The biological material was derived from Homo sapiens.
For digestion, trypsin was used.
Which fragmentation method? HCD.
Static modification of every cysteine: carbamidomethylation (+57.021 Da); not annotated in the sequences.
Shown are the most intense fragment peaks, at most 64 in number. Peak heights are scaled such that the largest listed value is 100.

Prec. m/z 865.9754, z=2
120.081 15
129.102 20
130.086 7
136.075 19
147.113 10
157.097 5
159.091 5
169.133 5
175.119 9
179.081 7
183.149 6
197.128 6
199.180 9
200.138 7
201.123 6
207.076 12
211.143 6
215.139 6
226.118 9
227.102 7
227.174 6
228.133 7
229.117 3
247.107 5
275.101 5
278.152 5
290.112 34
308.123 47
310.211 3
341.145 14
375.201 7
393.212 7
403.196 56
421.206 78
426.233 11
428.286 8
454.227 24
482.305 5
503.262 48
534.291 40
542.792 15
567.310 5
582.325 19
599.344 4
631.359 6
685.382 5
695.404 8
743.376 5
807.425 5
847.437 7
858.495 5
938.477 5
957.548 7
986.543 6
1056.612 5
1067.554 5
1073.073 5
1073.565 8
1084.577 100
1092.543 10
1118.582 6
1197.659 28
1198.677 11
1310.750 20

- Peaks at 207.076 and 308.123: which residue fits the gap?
  That is a gap of 101.047, so it matches threonine (T) (residue mass 101.048).

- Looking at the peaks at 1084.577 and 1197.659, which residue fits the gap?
  For a gap of 113.082, the match is leucine or isoleucine (L/I), with residue mass 113.084.

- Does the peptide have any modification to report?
  Yes, it carries carbamylation on the N-terminus.

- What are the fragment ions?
  129.102 is y1-H2O | 130.086 is y1-NH3 | 136.075 is Imm-Y | 147.113 is y1 | 179.081 is a1 | 183.149 is int(IP-CO) | 197.128 is int(TI-H2O) | 199.180 is int(II-CO) | 200.138 is int(NL-CO) | 207.076 is b1 | 211.143 is int(IP) | 215.139 is int(TI) | 226.118 is int(PQ) | 227.102 is int(PE) | 227.174 is int(II) | 228.133 is int(NL) | 278.152 is y2 | 290.112 is b2-H2O | 308.123 is b2 | 341.145 is int(PEN) | 393.212 is a3 | 403.196 is b3-H2O | 421.206 is b3 | 454.227 is int(IPEN) | 503.262 is y4 | 534.291 is b4 | 542.792 is y9²⁺ | 582.325 is int(PENLK) | 631.359 is y5 | 858.495 is y7 | 1067.554 is y9-NH3 | 1084.577 is y9 | 1197.659 is y10 | 1310.750 is y11

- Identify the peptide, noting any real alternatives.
  1. (+43.01)-YTIIIPENLKPQMK: secure

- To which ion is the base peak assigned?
  You are looking at y9 at m/z 1084.577, which corresponds to the last 9 residues (PENLKPQMK), charge 1+.

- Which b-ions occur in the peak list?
  b1, b2, b3 and b4.